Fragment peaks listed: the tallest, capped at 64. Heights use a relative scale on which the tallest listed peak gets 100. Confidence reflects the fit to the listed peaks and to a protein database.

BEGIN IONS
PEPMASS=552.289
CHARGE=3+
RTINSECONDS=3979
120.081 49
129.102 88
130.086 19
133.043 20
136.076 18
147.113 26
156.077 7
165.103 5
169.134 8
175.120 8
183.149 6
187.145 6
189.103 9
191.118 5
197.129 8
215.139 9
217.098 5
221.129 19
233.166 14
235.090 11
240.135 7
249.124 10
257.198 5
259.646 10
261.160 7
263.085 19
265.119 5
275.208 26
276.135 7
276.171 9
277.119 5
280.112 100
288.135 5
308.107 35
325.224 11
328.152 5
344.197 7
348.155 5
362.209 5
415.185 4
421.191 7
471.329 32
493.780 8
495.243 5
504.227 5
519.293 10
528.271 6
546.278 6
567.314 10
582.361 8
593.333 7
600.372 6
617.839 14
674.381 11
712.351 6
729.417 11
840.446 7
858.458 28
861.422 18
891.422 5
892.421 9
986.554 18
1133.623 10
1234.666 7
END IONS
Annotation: 120.081 imm F, 129.102 y1-H2O, 130.086 y1-NH3, 133.043 a1, 147.113 y1, 169.134 internal PV-CO, 187.145 internal IT-CO, 197.129 internal PV, 215.139 internal IT, 221.129 internal TF-CO, 233.166 internal FI-CO, 249.124 internal TF, 257.198 y2-H2O, 261.160 internal FI, 275.208 y2, 276.171 internal FK, 280.112 a2, 308.107 b2, 325.224 internal PVK, 344.197 internal FIT-H2O, 362.209 internal FIT, 421.191 b3, 471.329 y4, 493.780 y8²⁺, 504.227 b4-H2O, 567.314 y9²⁺, 582.361 y5-H2O, 600.372 y5, 617.839 y10²⁺, 674.381 y11²⁺, 729.417 y6, 840.446 y7-H2O, 858.458 y7, 986.554 y8, 1133.623 y9, 1234.666 y10
Suggested sequence: C[Carbamidomethyl]FITFKEEEPVKK
Reliability: 99%
Theoretical neutral mass: 1653.8436 Da
Share of listed intensity explained: 75%
Taxon: Homo sapiens

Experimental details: Source species: Homo sapiens. Recorded for this sample: clinical group: histologically normal; time: fetal; material: heart; extract: basic reversed-phase peptide fractionation; method: basic reversed-phase fractionation, LTQ Orbitrap Elite; fraction: 21. Acquired with HCD fragmentation.